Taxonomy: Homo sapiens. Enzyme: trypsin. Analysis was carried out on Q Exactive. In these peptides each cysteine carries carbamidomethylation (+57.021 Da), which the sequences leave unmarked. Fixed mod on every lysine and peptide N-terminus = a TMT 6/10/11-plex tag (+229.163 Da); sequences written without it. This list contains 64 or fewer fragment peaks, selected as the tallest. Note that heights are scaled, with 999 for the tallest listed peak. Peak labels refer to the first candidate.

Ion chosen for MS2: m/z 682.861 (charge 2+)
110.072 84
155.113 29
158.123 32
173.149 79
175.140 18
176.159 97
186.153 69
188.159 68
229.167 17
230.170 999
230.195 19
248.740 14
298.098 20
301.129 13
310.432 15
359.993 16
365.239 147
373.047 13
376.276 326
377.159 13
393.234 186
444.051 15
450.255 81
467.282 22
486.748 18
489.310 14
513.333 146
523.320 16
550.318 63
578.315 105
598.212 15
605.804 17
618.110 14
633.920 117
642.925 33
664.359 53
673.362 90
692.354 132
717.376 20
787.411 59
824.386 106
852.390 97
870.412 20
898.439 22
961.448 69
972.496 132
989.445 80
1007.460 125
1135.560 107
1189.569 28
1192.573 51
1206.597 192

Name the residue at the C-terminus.
K = lysine.

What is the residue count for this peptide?
Peptide length = 7 residues.

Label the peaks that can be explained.
376.28 (y1) | 513.33 (y2) | 673.36 (y3) | 787.41 (y4) | 972.50 (y6) | 486.75 (y6²⁺) | 393.23 (b1) | 450.26 (b2) | 578.32 (b3) | 692.35 (b4) | 852.39 (b5) | 989.45 (b6) | 898.44 (y5-NH3) | 365.24 (a1) | 550.32 (a3) | 664.36 (a4) | 824.39 (a5) | 961.45 (a6) | 298.10 (internal-CH) | 110.07 (H immonium) | 230.17 (intact tag)

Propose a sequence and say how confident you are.
YGQNCHK (99%)

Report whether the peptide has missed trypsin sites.
No missed sites.

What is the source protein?
Protein phosphatase 1G (PPM1G, O15355), residues 160 to 166.

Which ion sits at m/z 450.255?
The annotation at m/z 450.255 is b2, which stands for the first 2 residues (YG), charge 1+.